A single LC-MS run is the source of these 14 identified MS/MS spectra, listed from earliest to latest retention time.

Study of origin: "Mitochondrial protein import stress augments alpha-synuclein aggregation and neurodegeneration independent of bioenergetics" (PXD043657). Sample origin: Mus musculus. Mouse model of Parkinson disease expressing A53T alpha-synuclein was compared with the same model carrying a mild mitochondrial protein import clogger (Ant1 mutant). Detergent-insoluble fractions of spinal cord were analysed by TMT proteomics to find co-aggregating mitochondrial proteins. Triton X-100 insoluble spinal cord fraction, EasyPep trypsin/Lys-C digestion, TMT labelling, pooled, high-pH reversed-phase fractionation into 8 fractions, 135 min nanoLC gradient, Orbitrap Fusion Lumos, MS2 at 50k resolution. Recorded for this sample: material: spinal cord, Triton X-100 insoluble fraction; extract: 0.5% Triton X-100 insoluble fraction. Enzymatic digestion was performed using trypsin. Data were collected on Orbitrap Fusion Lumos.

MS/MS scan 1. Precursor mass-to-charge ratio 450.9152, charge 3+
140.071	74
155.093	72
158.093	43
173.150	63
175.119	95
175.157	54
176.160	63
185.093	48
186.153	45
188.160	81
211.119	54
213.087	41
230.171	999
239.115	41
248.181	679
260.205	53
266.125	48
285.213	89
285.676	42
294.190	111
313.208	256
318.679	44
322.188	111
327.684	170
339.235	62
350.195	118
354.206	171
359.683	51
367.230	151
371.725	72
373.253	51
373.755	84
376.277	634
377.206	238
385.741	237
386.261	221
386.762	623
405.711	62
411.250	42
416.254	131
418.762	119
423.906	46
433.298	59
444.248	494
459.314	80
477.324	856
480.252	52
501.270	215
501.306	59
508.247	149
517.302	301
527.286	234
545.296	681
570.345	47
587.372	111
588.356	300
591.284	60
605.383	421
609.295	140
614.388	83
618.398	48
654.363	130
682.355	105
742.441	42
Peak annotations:
376.277  y1
477.324  y2
605.383  y3
742.441  y4
371.725  y4 2+
377.206  b1
508.247  b2
609.295  b3
459.314  y2-H2O
587.372  y3-H2O
588.356  y3-NH3
294.190  y3-H2O 2+
444.248  b2-CH4SO
545.296  b3-CH4SO
591.284  b3-H2O
682.355  b4-CH4SO
480.252  a2
230.171  whole tag
Candidate: [TMT6plex]-M[Oxidation]MTHQTK[TMT6plex] (confidence 0.98)
Modified residues: a TMT 6/10/11-plex tag on the N-terminus, oxidation on M1 and a TMT 6/10/11-plex tag on K7
Bonds covered: 6 of 6
Precursor neutral mass: 1349.724 Da

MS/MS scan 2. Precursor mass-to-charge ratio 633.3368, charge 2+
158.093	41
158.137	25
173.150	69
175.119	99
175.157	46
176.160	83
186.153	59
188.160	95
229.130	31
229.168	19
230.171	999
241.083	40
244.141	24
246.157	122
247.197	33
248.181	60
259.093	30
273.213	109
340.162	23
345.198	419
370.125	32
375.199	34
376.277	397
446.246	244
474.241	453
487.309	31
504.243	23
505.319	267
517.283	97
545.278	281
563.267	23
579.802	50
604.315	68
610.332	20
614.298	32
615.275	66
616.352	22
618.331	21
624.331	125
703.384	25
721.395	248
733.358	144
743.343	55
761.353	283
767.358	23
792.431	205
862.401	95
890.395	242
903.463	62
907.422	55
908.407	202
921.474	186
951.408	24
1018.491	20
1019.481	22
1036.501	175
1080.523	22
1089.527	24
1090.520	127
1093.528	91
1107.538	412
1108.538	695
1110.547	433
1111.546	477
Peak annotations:
376.277  y1
505.319  y2
721.395  y4
792.431  y5
921.474  y6
345.198  b1
474.241  b2
545.278  b3
761.353  b5
890.395  b6
487.309  y2-H2O
616.352  y3-H2O
703.384  y4-H2O
903.463  y6-H2O
614.298  b4-H2O
743.343  b5-H2O
446.246  a2
517.283  a3
733.358  a5
862.401  a6
624.331  precursor-H2O 2+
241.083  internal-EE-H2O
259.093  internal-EE
230.171  whole tag
Candidate: [TMT6plex]-DEASEEK[TMT6plex] (confidence 0.98)
Modified residues: a TMT 6/10/11-plex tag on the N-terminus and a TMT 6/10/11-plex tag on K7
Bonds covered: 5 of 6
Protein: Microtubule-associated protein 1A (Map1a, Q9QYR6)
Precursor neutral mass: 1264.659 Da

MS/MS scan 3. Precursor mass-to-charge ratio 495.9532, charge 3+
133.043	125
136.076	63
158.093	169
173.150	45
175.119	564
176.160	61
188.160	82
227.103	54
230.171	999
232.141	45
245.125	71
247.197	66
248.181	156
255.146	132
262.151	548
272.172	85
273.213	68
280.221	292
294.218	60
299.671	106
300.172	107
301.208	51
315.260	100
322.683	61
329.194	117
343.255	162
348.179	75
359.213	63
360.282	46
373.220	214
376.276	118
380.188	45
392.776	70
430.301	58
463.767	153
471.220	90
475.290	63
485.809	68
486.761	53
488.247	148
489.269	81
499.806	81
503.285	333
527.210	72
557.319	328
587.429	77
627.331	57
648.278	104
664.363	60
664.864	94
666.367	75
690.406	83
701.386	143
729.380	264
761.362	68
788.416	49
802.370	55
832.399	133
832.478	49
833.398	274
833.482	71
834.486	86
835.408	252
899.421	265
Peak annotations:
175.119  y1
272.172  y2
373.220  y3
488.247  y4
802.370  y8
899.421  y9
587.429  b1
294.218  b1 2+
499.806  b6 2+
557.319  b7 2+
158.093  y1-NH3
255.146  y2-NH3
471.220  y4-NH3
527.210  internal-PGAGED
230.171  whole tag
Candidate: [TMT6plex]-K[TMT6plex]PGAGEDTPR (confidence 0.99)
Modified residues: a TMT 6/10/11-plex tag on the N-terminus and a TMT 6/10/11-plex tag on K1
Bonds covered: 6 of 9
Protein: Cyclin-G-associated kinase (Gak, Q99KY4)
Precursor neutral mass: 1484.838 Da

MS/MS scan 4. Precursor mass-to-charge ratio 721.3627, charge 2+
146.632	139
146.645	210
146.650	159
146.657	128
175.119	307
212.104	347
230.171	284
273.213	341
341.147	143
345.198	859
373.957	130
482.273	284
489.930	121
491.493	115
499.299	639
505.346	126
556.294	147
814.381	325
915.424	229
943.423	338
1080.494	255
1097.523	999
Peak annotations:
175.119  y1
499.299  y4
1097.523  y9
345.198  b1
556.294  b3
814.381  b5
943.423  b6
482.273  y4-NH3
1080.494  y9-NH3
915.424  a6
212.104  internal-PN
341.147  internal-PNE
230.171  whole tag
Candidate: [TMT6plex]-DPNEEEPNIR (confidence 0.99)
Modified residues: a TMT 6/10/11-plex tag on the N-terminus
Bonds covered: 5 of 9
Protein: Differentially expressed in FDCP 8 (Def8, Q99J78)
Precursor neutral mass: 1440.711 Da

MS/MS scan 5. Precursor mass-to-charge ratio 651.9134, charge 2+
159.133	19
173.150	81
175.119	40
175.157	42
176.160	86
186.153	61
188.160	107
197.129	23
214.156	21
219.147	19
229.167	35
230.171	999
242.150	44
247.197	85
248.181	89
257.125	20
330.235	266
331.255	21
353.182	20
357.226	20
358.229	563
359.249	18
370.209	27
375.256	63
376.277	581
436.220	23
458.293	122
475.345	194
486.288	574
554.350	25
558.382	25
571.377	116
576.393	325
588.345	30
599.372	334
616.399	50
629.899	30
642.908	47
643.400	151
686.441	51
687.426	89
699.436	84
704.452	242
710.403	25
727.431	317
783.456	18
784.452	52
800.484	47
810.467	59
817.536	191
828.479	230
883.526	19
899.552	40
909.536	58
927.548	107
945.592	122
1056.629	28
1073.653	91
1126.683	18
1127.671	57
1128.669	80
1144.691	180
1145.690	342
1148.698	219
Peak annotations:
376.277  y1
475.345  y2
576.393  y3
704.452  y4
817.536  y5
945.592  y6
358.229  b1
486.288  b2
599.372  b3
727.431  b4
828.479  b5
927.548  b6
359.249  y1-NH3
558.382  y3-H2O
686.441  y4-H2O
687.426  y4-NH3
710.403  b4-NH3
810.467  b5-H2O
909.536  b6-H2O
330.235  a1
458.293  a2
571.377  a3
699.436  a4
800.484  a5
899.552  a6
642.908  precursor-H2O 2+
643.400  precursor-NH3 2+
214.156  internal-QL-CO
242.150  internal-QL
370.209  internal-QLQ
230.171  whole tag
Candidate: [TMT6plex]-QQLQTVK[TMT6plex] (confidence 0.99)
Modified residues: a TMT 6/10/11-plex tag on the N-terminus and a TMT 6/10/11-plex tag on K7
Bonds covered: 6 of 6
Protein: Calcium-dependent secretion activator 1 (Cadps, Q80TJ1)
Precursor neutral mass: 1301.812 Da

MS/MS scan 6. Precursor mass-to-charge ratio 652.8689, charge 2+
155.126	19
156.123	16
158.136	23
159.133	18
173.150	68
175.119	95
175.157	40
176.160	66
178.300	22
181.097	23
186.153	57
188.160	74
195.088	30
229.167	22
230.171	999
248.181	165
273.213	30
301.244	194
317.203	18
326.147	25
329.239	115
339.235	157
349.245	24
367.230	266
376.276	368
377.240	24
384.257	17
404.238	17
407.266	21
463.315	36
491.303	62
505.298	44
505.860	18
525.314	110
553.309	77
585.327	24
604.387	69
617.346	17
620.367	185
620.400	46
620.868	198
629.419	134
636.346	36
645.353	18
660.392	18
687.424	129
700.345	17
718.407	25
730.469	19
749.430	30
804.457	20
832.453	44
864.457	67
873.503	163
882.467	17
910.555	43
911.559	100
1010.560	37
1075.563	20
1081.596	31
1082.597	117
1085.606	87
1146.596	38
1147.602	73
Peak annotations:
175.119  y1
377.240  b1
505.298  b2
718.407  b4
832.453  b5
349.245  a1
804.457  a5
230.171  whole tag
Candidate: [TMT6plex]-FQVNNLGQR (confidence 0.90)
Modified residues: a TMT 6/10/11-plex tag on the N-terminus
Bonds covered: 5 of 8
Protein: Integrin alpha-X (Itgax, Q9QXH4)
Precursor neutral mass: 1303.723 Da

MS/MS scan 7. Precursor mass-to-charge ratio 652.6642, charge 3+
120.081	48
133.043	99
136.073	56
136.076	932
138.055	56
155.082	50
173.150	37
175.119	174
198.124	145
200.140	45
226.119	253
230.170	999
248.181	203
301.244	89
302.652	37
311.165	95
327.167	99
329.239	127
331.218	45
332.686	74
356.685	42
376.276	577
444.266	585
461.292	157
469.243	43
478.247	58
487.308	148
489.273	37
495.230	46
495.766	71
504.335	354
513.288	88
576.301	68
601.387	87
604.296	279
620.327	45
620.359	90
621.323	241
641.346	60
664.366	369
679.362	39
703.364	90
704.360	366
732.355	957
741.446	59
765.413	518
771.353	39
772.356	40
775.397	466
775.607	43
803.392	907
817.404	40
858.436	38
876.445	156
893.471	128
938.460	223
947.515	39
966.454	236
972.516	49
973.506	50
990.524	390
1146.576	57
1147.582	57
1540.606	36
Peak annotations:
376.276  y1
504.335  y2
664.366  y3
332.686  y3 2+
765.413  y4
893.471  y5
990.524  y6
495.766  y6 2+
329.239  b1
444.266  b2
604.296  b3
732.355  b4
803.392  b5
966.454  b6
487.308  y2-NH3
876.445  y5-NH3
972.516  y6-H2O
973.506  y6-NH3
301.244  a1
576.301  a3
704.360  a4
775.397  a5
938.460  a6
198.124  internal-PQ-CO
226.119  internal-PQ
327.167  internal-PQT
133.043  imm C(cam)
136.076  imm Y
230.170  whole tag
Candidate: [TMT6plex]-VDC[Carbamidomethyl]QAYPQTC[Carbamidomethyl]QK[TMT6plex] (confidence 0.99)
Modified residues: a TMT 6/10/11-plex tag on the N-terminus, carbamidomethylation on C3, carbamidomethylation on C10 and a TMT 6/10/11-plex tag on K12
Bonds covered: 11 of 11
Protein: DnaJ homolog subfamily C member 10 (Dnajc10, Q9DC23)
Precursor neutral mass: 1954.971 Da

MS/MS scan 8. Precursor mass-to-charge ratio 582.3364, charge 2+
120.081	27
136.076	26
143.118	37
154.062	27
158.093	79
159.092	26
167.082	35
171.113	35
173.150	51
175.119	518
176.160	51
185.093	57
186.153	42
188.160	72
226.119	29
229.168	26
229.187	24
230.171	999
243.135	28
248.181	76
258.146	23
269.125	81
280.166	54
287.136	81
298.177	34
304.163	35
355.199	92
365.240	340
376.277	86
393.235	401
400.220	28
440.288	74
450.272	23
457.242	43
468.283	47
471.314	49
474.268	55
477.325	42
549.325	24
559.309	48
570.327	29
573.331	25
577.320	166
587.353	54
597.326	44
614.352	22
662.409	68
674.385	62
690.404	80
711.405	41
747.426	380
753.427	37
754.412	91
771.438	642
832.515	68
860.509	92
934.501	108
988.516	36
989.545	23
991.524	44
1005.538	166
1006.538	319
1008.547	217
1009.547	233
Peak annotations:
175.119  y1
304.163  y2
474.268  y4
587.353  y5
674.385  y6
771.438  y7
393.235  b1
577.320  b3
690.404  b4
747.426  b5
860.509  b6
989.545  b7
158.093  y1-NH3
287.136  y2-NH3
400.220  y3-NH3
457.242  y4-NH3
570.327  y5-NH3
753.427  y7-H2O
754.412  y7-NH3
559.309  b3-H2O
365.240  a1
549.325  a3
662.409  a4
832.515  a6
573.331  precursor-H2O 2+
143.118  internal-LG-CO
167.082  internal-PS-H2O
171.113  internal-LG
185.093  internal-PS
243.135  internal-LE
258.146  internal-SLG
280.166  internal-PSL-H2O
298.177  internal-PSL
355.199  internal-PSLG
468.283  internal-PSLGL
597.326  internal-PSLGLE
136.076  imm Y
230.171  whole tag
Candidate: [TMT6plex]-YPSLGLER (confidence 0.99)
Modified residues: a TMT 6/10/11-plex tag on the N-terminus
Bonds covered: 7 of 7
Protein: Heterochromatin protein 1-binding protein 3 (Hp1bp3, Q3TEA8)
Precursor neutral mass: 1162.658 Da

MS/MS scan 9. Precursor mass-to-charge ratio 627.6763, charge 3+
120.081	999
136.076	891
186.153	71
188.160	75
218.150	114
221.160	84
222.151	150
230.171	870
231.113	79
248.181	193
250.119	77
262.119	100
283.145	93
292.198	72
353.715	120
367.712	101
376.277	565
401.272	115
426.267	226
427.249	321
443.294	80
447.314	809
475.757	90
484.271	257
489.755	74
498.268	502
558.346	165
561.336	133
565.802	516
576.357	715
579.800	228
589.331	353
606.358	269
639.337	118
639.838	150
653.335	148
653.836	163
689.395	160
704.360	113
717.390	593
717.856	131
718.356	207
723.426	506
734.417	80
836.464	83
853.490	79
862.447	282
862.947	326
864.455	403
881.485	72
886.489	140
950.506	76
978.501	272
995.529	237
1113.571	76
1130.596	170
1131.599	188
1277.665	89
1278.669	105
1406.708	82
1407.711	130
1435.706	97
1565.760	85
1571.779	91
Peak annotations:
376.277  y1
447.314  y2
576.357  y3
723.426  y4
886.489  y5
443.294  b2
222.151  b2 2+
606.358  b3
734.417  b4
367.712  b4 2+
881.485  b5
995.529  b6
498.268  b6 2+
579.800  b7 2+
653.335  b8 2+
717.856  b9 2+
558.346  y3-H2O
426.267  b2-NH3
589.331  b3-NH3
717.390  b4-NH3
864.455  b5-NH3
978.501  b6-NH3
489.755  b6-NH3 2+
853.490  a5
262.119  internal-FN
120.081  imm F
136.076  imm Y
230.171  whole tag
653.836  b8 2+ M+1
718.356  b9 2+ M+1
Candidate: [TMT6plex]-GRYQFNYFEAK[TMT6plex] (confidence 0.99)
Modified residues: a TMT 6/10/11-plex tag on the N-terminus and a TMT 6/10/11-plex tag on K11
Bonds covered: 9 of 10
Protein: Hyaluronan and proteoglycan link protein 2 (Hapln2, Q9ESM3)
Precursor neutral mass: 1880.007 Da

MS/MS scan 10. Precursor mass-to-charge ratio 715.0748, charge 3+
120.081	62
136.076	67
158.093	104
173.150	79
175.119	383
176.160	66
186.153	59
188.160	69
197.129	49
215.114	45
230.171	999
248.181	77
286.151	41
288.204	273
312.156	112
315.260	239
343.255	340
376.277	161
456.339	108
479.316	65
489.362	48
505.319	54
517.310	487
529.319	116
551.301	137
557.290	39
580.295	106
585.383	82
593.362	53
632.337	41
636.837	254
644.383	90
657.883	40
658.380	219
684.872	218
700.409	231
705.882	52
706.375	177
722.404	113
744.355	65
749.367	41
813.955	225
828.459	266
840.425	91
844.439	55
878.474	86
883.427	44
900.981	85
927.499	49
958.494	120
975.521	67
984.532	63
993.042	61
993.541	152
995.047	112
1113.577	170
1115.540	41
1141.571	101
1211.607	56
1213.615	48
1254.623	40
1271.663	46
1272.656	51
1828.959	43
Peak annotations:
175.119  y1
517.310  y5
632.337  y6
828.459  y8
593.362  y9 2+
657.883  y10 2+
722.404  y11 2+
844.439  y13 2+
900.981  y14 2+
343.255  b1
456.339  b2
585.383  b3
700.409  b4
958.494  b6
658.380  b7 2+
813.955  b10 2+
158.093  y1-NH3
215.114  y2-NH3
286.151  y3-NH3
315.260  a1
197.129  internal-PV
312.156  internal-PVD
230.171  whole tag
Candidate: [TMT6plex]-IIEDEEK[TMT6plex]PVDLTAGR (confidence 0.99)
Modified residues: a TMT 6/10/11-plex tag on the N-terminus and a TMT 6/10/11-plex tag on K7
Bonds covered: 10 of 14
Protein: Protein piccolo (Pclo, Q9QYX7)
Precursor neutral mass: 2142.203 Da

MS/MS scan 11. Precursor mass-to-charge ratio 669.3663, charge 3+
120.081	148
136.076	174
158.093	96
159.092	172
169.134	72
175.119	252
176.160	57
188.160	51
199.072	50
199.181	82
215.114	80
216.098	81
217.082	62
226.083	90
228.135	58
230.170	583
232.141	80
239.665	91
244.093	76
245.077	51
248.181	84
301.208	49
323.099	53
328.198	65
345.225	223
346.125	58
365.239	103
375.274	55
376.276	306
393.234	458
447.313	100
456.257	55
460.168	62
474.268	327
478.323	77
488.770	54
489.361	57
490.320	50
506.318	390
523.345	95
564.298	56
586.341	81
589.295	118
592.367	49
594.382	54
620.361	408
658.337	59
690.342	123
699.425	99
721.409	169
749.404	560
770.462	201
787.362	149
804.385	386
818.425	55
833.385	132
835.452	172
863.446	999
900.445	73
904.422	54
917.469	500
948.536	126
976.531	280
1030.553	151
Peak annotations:
175.119  y1
232.141  y2
345.225  y3
474.268  y4
589.295  y5
690.342  y6
804.385  y7
917.469  y8
1030.553  y9
393.234  b1
506.318  b2
620.361  b3
749.404  b4
863.446  b5
976.531  b6
158.093  y1-NH3
215.114  y2-NH3
328.198  y3-NH3
456.257  y4-H2O
787.362  y7-NH3
900.445  y8-NH3
365.239  a1
478.323  a2
592.367  a3
721.409  a4
835.452  a5
948.536  a6
199.072  internal-TD-H2O
216.098  internal-NT
217.082  internal-TD
226.083  internal-NE-H2O
228.135  internal-IN
244.093  internal-NE
245.077  internal-DE
346.125  internal-TDE
460.168  internal-NTDE
136.076  imm Y
230.170  whole tag
Candidate: [TMT6plex]-YINENLIINTDELGR (confidence 0.99)
Modified residues: a TMT 6/10/11-plex tag on the N-terminus
Bonds covered: 14 of 14
Protein: T-complex protein 1 subunit alpha (Tcp1, P11983)
Precursor neutral mass: 2005.077 Da

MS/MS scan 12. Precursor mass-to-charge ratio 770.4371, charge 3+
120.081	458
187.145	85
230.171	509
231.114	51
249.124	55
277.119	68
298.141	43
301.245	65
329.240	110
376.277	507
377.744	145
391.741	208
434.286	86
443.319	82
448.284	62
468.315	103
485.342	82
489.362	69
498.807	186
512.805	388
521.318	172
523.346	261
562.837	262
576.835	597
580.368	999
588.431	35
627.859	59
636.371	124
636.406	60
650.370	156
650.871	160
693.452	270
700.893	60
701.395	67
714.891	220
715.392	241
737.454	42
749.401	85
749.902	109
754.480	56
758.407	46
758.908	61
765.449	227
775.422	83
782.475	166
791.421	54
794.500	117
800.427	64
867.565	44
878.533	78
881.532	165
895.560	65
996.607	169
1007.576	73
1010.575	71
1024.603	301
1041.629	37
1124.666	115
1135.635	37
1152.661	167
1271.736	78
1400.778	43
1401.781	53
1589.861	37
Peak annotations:
376.277  y1
523.346  y2
580.368  y3
693.452  y4
794.500  y5
881.532  y6
1010.575  y7
329.240  b1
485.342  b2
782.475  b5
391.741  b5 2+
895.560  b6
448.284  b6 2+
1024.603  b7
512.805  b7 2+
1152.661  b8
576.835  b8 2+
650.370  b9 2+
714.891  b10 2+
758.407  b11 2+
468.315  b2-NH3
636.406  b4-NH3
765.449  b5-NH3
878.533  b6-NH3
1007.576  b7-NH3
1135.635  b8-NH3
749.401  b11-H2O 2+
301.245  a1
754.480  a5
867.565  a6
996.607  a7
1124.666  a8
249.124  internal-FE-CO
277.119  internal-FE
298.141  internal-PAE
120.081  imm F
230.171  whole tag
650.871  b9 2+ M+1
715.392  b10 2+ M+1
749.902  b11-H2O 2+ M+1
758.908  b11 2+ M+1
Candidate: [TMT6plex]-VRPAELEQFESTIGFK[TMT6plex] (confidence 0.99)
Modified residues: a TMT 6/10/11-plex tag on the N-terminus and a TMT 6/10/11-plex tag on K16
Bonds covered: 13 of 15
Protein: Band 4.1-like protein 2 (Epb41l2, O70318)
Precursor neutral mass: 2308.289 Da

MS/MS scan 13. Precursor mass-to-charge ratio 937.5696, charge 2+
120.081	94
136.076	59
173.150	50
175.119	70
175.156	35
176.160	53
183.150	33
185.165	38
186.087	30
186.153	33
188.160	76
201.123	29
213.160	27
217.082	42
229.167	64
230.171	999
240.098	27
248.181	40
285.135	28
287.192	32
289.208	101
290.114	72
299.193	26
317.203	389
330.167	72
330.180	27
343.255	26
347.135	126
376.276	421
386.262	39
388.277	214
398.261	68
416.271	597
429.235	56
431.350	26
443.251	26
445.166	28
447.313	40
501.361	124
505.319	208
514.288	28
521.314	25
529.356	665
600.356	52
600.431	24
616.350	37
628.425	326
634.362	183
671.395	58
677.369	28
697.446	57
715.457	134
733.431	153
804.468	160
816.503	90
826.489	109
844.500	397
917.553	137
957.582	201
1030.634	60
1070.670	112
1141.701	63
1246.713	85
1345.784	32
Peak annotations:
376.276  y1
505.319  y2
634.362  y3
733.431  y4
804.468  y5
917.553  y6
1030.634  y7
1246.713  y9
1345.784  y10
317.203  b1
416.271  b2
529.356  b3
628.425  b4
715.457  b5
844.500  b6
957.582  b7
1070.670  b8
1141.701  b9
616.350  y3-H2O
398.261  b2-H2O
697.446  b5-H2O
826.489  b6-H2O
289.208  a1
388.277  a2
501.361  a3
600.431  a4
816.503  a6
185.165  internal-VL-CO
213.160  internal-VL
217.082  internal-SE
330.167  internal-SEI
429.235  internal-LVSE
443.251  internal-SEII
230.171  whole tag
Candidate: [TMT6plex]-SVLVSEIIAVEEK[TMT6plex] (confidence 0.99)
Modified residues: a TMT 6/10/11-plex tag on the N-terminus and a TMT 6/10/11-plex tag on K13
Bonds covered: 12 of 12
Protein: Ceramide kinase (Cerk, Q8K4Q7)
Precursor neutral mass: 1873.125 Da

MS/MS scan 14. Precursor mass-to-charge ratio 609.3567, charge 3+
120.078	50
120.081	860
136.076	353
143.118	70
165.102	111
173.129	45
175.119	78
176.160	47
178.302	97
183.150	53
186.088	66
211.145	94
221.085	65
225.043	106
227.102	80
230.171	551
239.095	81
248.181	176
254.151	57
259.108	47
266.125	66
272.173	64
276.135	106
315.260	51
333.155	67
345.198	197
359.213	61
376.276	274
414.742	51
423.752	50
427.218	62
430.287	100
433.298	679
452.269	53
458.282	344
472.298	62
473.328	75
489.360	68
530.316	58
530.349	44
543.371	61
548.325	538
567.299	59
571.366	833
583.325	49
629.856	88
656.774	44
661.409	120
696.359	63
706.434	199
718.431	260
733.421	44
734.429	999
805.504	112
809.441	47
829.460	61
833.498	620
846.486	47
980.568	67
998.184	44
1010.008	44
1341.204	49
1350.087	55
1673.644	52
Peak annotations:
376.276  y1
433.298  y2
548.325  y3
661.409  y4
718.431  y5
846.486  y6
423.752  y6 2+
345.198  b1
458.282  b2
571.366  b3
734.429  b4
833.498  b5
980.568  b6
530.316  y3-H2O
829.460  y6-NH3
414.742  y6-H2O 2+
430.287  a2
543.371  a3
706.434  a4
805.504  a5
186.088  internal-QG
276.135  internal-FQ
333.155  internal-FQG
120.081  imm F
136.076  imm Y
230.171  whole tag
Candidate: [TMT6plex]-DILYVFQGIDGK[TMT6plex] (confidence 0.99)
Modified residues: a TMT 6/10/11-plex tag on the N-terminus and a TMT 6/10/11-plex tag on K12
Bonds covered: 11 of 11
Protein: Gamma-tubulin complex component 3 (Tubgcp3, P58854)
Precursor neutral mass: 1825.048 Da